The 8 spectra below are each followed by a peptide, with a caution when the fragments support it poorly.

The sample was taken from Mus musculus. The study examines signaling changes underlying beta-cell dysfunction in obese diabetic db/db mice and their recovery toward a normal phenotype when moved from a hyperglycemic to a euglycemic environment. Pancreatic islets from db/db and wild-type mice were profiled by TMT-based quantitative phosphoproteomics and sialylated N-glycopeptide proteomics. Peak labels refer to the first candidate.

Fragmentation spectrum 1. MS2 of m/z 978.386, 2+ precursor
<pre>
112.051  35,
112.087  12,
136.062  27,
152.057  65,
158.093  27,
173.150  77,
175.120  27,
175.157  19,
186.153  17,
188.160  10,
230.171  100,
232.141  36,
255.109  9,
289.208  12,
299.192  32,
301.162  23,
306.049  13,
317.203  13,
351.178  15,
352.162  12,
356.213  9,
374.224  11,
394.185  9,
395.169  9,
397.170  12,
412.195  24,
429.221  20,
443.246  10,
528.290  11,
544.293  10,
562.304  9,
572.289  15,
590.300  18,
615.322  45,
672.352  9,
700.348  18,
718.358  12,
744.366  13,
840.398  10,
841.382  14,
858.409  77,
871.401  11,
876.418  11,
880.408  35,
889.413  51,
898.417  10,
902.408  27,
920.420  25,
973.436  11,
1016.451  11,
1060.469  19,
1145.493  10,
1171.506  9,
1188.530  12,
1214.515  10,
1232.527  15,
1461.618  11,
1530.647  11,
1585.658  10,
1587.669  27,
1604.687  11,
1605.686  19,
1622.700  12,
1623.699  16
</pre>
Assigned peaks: 175.120 is y1, 232.141 is y2, 397.170 is b1, 158.093 is y1-NH3, 301.162 is y3-H3PO4, 429.221 is y4-H3PO4, 528.290 is y5-H3PO4, 615.322 is y6-H3PO4, 744.366 is y7-H3PO4, 858.409 is y8-H3PO4, 973.436 is y9-H3PO4, 1060.469 is y10-H3PO4, 1188.530 is y11-H3PO4, 1461.618 is y14-H3PO4, 356.213 is b2-H3PO4, 443.246 is b3-H3PO4, 572.289 is b4-H3PO4, 700.348 is b5-H3PO4, 902.408 is b7-H3PO4, 1016.451 is b8-H3PO4, 1145.493 is b9-H3PO4, 1232.527 is b10-H3PO4, 112.087 is imm. R-NH3, 230.171 is whole tag
Ranking:
1. (tmt)-S(ph)GSEQSDNESVQS(ph)GR - likely
2. (tmt)-SGS(ph)EQSDNESVQS(ph)GR - unlikely
3. (tmt)-SGSEQS(ph)DNESVQS(ph)GR - unlikely

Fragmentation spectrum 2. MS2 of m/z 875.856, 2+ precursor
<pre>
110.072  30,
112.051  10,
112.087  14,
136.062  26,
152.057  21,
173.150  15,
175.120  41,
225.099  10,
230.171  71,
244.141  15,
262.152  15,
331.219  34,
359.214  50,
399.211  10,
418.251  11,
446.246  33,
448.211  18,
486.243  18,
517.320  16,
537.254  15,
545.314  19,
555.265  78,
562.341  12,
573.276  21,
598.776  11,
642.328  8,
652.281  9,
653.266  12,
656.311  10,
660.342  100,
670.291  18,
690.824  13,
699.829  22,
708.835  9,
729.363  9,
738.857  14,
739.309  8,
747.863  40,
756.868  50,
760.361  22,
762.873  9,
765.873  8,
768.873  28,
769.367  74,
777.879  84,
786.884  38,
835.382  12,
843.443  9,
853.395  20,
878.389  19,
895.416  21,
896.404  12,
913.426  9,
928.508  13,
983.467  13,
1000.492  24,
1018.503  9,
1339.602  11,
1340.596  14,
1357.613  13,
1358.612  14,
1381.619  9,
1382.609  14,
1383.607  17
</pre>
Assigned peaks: 175.120 is y1, 262.152 is y2, 399.211 is y3, 486.243 is y4, 359.214 is b1, 446.246 is b2, 545.314 is b3, 660.342 is b4, 244.141 is y2-H2O, 555.265 is y5-H3PO4, 670.291 is y6-H3PO4, 642.328 is b4-H2O, 729.363 is b5-H3PO4, 1000.492 is b7-H3PO4, 331.219 is a1, 418.251 is a2, 517.320 is a3, 110.072 is imm. H, 112.087 is imm. R-NH3, 230.171 is whole tag
Ranking:
1. (tmt)-ESVDS(ph)RDS(ph)SHSR - probable
2. (tmt)-ESVDS(ph)RDSS(ph)HSR - unlikely

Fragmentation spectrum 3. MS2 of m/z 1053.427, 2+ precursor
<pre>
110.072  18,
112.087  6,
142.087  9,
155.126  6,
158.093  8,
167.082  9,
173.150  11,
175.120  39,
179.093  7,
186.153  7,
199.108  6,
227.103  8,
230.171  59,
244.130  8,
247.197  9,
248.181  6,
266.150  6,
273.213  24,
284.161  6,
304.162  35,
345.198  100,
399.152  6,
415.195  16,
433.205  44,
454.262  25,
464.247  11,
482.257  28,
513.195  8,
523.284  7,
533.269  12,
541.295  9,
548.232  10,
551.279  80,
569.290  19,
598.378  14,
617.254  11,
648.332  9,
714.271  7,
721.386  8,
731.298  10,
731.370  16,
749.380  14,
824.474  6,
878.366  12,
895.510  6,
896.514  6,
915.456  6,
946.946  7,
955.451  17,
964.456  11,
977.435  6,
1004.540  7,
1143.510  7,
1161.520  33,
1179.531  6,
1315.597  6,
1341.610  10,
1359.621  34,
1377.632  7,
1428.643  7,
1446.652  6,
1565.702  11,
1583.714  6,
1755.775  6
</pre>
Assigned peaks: 175.120 is y1, 304.162 is y2, 433.205 is y3, 548.232 is y4, 345.198 is b1, 482.257 is b2, 158.093 is y1-NH3, 415.195 is y3-H2O, 617.254 is y5-H3PO4, 731.298 is y6-H3PO4, 878.366 is y7-H3PO4, 977.435 is y8-H3PO4, 1161.520 is y10-H3PO4, 1359.621 is y12-H3PO4, 464.247 is b2-H2O, 551.279 is b3-H3PO4, 648.332 is b4-H3PO4, 749.380 is b5-H3PO4, 454.262 is a2, 199.108 is internal-PT, 266.150 is internal-PSV-H2O, 284.161 is internal-PSV, 110.072 is imm. H, 112.087 is imm. R-NH3, 230.171 is whole tag
Ranking:
1. (tmt)-DHS(ph)PTPSVFNS(ph)DEER - likely
2. (tmt)-DHSPT(ph)PSVFNS(ph)DEER - unlikely

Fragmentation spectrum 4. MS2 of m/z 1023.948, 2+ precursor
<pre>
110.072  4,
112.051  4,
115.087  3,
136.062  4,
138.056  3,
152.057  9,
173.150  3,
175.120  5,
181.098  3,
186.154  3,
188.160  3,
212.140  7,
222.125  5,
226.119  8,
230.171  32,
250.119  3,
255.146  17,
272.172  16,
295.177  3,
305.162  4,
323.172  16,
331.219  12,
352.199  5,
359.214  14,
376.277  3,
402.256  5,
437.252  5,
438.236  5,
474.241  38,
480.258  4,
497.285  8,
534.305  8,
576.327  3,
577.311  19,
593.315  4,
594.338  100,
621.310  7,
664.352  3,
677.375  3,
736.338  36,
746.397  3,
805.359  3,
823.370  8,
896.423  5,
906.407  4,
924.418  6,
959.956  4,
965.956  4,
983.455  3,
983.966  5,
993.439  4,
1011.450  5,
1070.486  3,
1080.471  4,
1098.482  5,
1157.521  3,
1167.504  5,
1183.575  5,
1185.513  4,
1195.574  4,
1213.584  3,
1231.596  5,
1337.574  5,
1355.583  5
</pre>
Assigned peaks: 175.120 is y1, 272.172 is y2, 497.285 is y4, 594.338 is y5, 359.214 is b1, 474.241 is b2, 621.310 is b3, 736.338 is b4, 823.370 is b5, 924.418 is b6, 1011.450 is b7, 1098.482 is b8, 1185.513 is b9, 255.146 is y2-NH3, 480.258 is y4-NH3, 577.311 is y5-NH3, 677.375 is y6-H3PO4, 1213.584 is y12-H3PO4, 805.359 is b5-H2O, 906.407 is b6-H2O, 993.439 is b7-H2O, 1080.471 is b8-H2O, 1167.504 is b9-H2O, 1355.583 is b11-H3PO4, 331.219 is a1, 593.315 is a3, 896.423 is a6, 983.455 is a7, 1070.486 is a8, 1157.521 is a9, 226.119 is internal-PQ, 323.172 is internal-PPQ, 230.171 is whole tag
Ranking:
1. (tmt)-EDFDSTSSSST(ph)PPQPR - probable
2. (tmt)-EDFDSTSSSS(ph)TPPQPR - unlikely

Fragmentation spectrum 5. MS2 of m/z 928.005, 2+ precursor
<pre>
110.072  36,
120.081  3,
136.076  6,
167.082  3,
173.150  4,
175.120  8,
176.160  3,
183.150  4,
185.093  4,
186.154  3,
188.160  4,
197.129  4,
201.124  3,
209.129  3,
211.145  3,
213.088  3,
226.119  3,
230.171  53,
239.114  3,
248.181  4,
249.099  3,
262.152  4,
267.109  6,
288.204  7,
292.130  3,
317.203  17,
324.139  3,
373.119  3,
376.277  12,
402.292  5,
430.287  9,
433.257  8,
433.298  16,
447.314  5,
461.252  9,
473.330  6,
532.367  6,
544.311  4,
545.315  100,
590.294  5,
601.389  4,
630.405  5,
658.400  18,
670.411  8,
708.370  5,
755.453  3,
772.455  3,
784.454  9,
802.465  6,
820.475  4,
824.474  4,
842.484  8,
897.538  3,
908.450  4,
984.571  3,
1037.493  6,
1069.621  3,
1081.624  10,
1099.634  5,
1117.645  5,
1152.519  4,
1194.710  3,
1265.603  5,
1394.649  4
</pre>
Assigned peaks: 376.277 is y1, 433.298 is y2, 532.367 is y3, 317.203 is b1, 430.287 is b2, 545.315 is b3, 658.400 is b4, 755.453 is b5, 842.484 is b6, 1069.621 is b9, 601.389 is y4-H3PO4, 802.465 is y7-H3PO4, 1099.634 is y10-H3PO4, 824.474 is b6-H2O, 402.292 is a2, 630.405 is a4, 167.082 is internal-PS-H2O, 183.150 is internal-LP-CO, 185.093 is internal-PS, 201.124 is internal-SI, 211.145 is internal-LP, 230.171 is whole tag
Ranking:
1. (tmt)-SLDLPSIGGSS(ph)VGK(tmt) - probable
2. (tmt)-SLDLPSIGGS(ph)SVGK(tmt) - unlikely

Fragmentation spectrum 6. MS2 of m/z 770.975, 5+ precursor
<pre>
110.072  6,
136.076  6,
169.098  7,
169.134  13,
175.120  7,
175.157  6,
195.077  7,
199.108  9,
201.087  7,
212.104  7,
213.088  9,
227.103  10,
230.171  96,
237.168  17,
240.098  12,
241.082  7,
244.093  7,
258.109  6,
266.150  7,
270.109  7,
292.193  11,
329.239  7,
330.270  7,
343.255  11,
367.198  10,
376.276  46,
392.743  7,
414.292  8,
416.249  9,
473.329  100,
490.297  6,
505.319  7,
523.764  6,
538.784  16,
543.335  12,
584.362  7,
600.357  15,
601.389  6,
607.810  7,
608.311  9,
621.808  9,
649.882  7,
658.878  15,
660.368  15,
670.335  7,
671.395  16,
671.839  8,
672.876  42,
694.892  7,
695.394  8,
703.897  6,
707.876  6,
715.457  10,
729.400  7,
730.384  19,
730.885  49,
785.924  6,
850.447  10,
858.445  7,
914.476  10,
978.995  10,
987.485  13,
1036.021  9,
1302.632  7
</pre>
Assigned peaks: 376.276 is y1, 473.329 is y2, 237.168 is y2 2+, 601.389 is y3, 343.255 is b1, 414.292 is b2, 543.335 is b3, 600.357 is b4, 729.400 is b5, 858.445 is b6, 987.485 is b7, 672.876 is b8 2+, 785.924 is b10 2+, 850.447 is b11 2+, 914.476 is b12 2+, 978.995 is b13 2+, 1036.021 is b14 2+, 584.362 is y3-NH3, 240.098 is internal-AEG-H2O, 258.109 is internal-AEG, 266.150 is internal-PPA, 367.198 is internal-PPAT, 230.171 is whole tag
Ranking:
1. (tmt)-LAEGEEEK(tmt)PEEQENET(ph)PPATSSEAEQPK(tmt) - possible
2. (tmt)-LAEGEEEK(tmt)PEEQENETPPATS(ph)SEAEQPK(tmt) - unlikely
3. (tmt)-LAEGEEEK(tmt)PEEQENETPPATSS(ph)EAEQPK(tmt) - unlikely
4. (tmt)-LAEGEEEK(tmt)PEEQENETPPAT(ph)SSEAEQPK(tmt) - unlikely

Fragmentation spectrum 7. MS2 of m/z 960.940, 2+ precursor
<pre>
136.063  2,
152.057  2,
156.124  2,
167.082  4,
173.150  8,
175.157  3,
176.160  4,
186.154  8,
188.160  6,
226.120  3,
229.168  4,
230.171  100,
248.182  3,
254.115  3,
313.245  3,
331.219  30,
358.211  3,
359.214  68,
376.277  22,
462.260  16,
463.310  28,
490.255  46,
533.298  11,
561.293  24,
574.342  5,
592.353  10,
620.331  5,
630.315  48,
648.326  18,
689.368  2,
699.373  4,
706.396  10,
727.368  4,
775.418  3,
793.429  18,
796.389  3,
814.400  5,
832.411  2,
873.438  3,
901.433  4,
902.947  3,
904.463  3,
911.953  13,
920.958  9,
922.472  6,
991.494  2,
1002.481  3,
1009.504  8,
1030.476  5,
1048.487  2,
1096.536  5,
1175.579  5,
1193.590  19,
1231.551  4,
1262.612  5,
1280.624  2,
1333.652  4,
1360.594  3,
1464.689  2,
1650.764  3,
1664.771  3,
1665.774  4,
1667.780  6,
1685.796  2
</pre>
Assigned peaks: 376.277 is y1, 463.310 is y2, 592.353 is y3, 706.396 is y4, 793.429 is y5, 922.472 is y6, 1009.504 is y7, 1096.536 is y8, 1193.590 is y9, 1360.594 is y10, 359.214 is b1, 490.255 is b2, 561.293 is b3, 574.342 is y3-H2O, 689.368 is y4-NH3, 775.418 is y5-H2O, 904.463 is y6-H2O, 991.494 is y7-H2O, 1175.579 is y9-H2O, 1262.612 is y10-H3PO4, 1333.652 is y11-H3PO4, 1464.689 is y12-H3PO4, 630.315 is b4-H3PO4, 727.368 is b5-H3PO4, 814.400 is b6-H3PO4, 901.433 is b7-H3PO4, 1030.476 is b8-H3PO4, 1231.551 is b10-H3PO4, 331.219 is a1, 462.260 is a2, 533.298 is a3, 911.953 is prec-H3PO4 2+, 230.171 is whole tag
Ranking:
1. (tmt)-EMAS(ph)PSSESNESK(tmt) - probable

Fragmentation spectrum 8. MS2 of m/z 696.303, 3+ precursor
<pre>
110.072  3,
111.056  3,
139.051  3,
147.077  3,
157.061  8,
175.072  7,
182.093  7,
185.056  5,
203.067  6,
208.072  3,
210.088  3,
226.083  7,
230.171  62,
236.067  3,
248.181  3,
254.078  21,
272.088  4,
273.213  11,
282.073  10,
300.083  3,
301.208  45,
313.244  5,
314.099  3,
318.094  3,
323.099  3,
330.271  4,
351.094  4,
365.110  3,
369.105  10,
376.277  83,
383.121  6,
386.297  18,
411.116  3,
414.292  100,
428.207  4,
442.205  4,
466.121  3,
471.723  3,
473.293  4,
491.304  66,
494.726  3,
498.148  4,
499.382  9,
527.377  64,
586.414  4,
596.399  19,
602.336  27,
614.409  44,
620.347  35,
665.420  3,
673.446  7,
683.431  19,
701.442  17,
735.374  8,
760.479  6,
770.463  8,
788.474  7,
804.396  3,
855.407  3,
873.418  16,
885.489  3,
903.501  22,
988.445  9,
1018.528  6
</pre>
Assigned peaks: 376.277 is y1, 491.304 is y2, 620.347 is y3, 735.374 is y4, 301.208 is b1, 414.292 is b2, 527.377 is b3, 614.409 is b4, 701.442 is b5, 788.474 is b6, 903.501 is b7, 1018.528 is b8, 473.293 is y2-H2O, 602.336 is y3-H2O, 804.396 is y5-H3PO4, 596.399 is b4-H2O, 683.431 is b5-H2O, 770.463 is b6-H2O, 885.489 is b7-H2O, 273.213 is a1, 386.297 is a2, 499.382 is a3, 586.414 is a4, 673.446 is a5, 760.479 is a6, 147.077 is internal-SS-CO, 157.061 is internal-SS-H2O, 175.072 is internal-SS, 185.056 is internal-SD-H2O, 203.067 is internal-SD, 300.083 is internal-SDD-H2O, 318.094 is internal-SDD, 230.171 is whole tag
Ranking:
1. (tmt)-AIISSSDDS(ph)S(ph)DEDK(tmt) - confident